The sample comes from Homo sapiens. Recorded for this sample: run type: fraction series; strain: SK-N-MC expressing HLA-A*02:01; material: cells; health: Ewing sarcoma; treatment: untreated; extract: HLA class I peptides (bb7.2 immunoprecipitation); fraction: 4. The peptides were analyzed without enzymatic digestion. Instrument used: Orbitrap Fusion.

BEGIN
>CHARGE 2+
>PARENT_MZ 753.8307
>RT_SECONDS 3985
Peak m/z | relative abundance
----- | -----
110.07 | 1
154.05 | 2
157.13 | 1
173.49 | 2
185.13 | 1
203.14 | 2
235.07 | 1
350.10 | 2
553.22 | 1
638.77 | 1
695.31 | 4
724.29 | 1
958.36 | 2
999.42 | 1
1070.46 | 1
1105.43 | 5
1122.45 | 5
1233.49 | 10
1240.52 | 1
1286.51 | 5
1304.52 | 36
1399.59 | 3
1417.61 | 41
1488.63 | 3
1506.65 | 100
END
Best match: SM[Oxidation]DELNHDFQALA (confidence 0.99)
Elemental formula: C63H95N17O24S | Bond coverage: 7 of 12 | Protein: Pumilio homolog 1 (PUM1, Q14671) | Organism: Homo sapiens | Residues whose order the peaks leave open: S1-M2, E4-D8
Explained peaks:
immonium H 110.07
y2-H2O 185.13
y2 203.14
b2 235.07
b3 350.10
b9++ 553.22
b8 958.36
b9 1105.43
b10 1233.49
b11-CH4SO 1240.52
b11-H2O 1286.51
b11 1304.52
b12-H2O 1399.59
b12 1417.61
prec 1506.65